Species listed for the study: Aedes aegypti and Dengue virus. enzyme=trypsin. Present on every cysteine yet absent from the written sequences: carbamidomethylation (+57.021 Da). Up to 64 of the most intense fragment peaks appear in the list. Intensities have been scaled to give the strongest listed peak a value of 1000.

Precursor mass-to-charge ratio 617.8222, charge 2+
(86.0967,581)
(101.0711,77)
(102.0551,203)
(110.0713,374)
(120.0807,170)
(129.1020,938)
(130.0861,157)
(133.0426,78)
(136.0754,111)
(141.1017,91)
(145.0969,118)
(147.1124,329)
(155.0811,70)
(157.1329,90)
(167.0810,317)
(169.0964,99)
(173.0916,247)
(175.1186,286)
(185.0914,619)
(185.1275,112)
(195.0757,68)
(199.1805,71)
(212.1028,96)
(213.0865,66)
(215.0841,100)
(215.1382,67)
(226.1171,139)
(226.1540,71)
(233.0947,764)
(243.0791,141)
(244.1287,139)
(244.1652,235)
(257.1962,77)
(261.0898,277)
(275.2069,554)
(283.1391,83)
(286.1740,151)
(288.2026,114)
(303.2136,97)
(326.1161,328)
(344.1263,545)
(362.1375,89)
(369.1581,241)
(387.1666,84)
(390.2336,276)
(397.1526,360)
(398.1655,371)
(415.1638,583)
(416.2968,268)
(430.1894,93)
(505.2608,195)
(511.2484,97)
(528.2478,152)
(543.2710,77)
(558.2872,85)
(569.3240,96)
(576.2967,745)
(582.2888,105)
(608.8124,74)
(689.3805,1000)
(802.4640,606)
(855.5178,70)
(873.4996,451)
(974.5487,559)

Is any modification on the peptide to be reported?
No, none.

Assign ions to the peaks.
y1 +K 147.1124, y2 +K 275.2069, y3 +D 390.2336, y4 +D 505.2608, y5 +A 576.2967, y6 +L 689.3805, y7 +L 802.4640, y8 +A 873.4996, y9 +T 974.5487, b2 +EM 261.0898, b3 +T 362.1375, y1-18 129.1020, y1-17 130.0861, y2-18 257.1962, y5-18 558.2872, b2-18 243.0791, b3-18 344.1263, b4-18 415.1638, b5-18 528.2478, a1 102.0551, a2 233.0947, precursor-18^2 608.8124, TA-28 internal 145.0969, TA-18 internal 155.0811, AL-28 internal 157.1329, TA internal 173.0916, AL internal 185.1275, DK internal 244.1287, TAL internal 286.1740, ADDK internal 430.1894, immonium L/I 86.0967

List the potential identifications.
EMTALLADDKK (prob. 0.99)

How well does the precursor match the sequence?
A theoretical m/z of 617.8210 puts the error at +1.9 ppm.